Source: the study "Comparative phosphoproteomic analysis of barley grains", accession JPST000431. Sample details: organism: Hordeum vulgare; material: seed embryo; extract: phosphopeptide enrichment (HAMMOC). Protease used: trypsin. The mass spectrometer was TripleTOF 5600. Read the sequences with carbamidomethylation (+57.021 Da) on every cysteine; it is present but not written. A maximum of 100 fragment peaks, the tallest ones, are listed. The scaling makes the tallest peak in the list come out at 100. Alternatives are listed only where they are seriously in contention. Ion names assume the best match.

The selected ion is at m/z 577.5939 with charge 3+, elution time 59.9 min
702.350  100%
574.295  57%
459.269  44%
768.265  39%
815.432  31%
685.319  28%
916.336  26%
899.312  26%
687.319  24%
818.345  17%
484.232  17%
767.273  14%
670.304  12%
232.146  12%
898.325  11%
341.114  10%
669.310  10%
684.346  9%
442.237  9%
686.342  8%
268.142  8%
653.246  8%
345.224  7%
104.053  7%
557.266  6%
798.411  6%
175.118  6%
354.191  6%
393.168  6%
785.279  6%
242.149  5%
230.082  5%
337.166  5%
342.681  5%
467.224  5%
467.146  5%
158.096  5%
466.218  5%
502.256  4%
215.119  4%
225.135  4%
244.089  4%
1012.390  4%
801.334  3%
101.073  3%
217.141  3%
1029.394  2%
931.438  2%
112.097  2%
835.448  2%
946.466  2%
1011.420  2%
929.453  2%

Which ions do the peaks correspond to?
175.12 is y1 +R, 345.22 is y3 +LG, 459.27 is y4 +N, 574.30 is y5 +D, 702.35 is y6 +Q, 815.43 is y7 +L, 946.47 is y8 +M, 916.34 is b7, 442.24 is y4-NH3, 557.27 is y5-NH3, 684.35 is y6-H2O, 685.32 is y6-NH3, 798.41 is y7-NH3, 929.45 is y8-NH3, 268.14 is b2-NH3, 354.19 is b3-H3PO4, 653.25 is b5-NH3, 687.32 is b6-H3PO4, 768.27 is b6-NH3, 898.33 is b7-H2O, 899.31 is b7-NH3, 931.44 is b8-H3PO4, 1011.42 is b8-H2O, 1012.39 is b8-NH3, 466.22 is b8-H3PO4++, 242.15 is LQ internal, 104.05 is Imm-M

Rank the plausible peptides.
QRS(+79.97)FADMLQDNLGR
Conf.: 0.99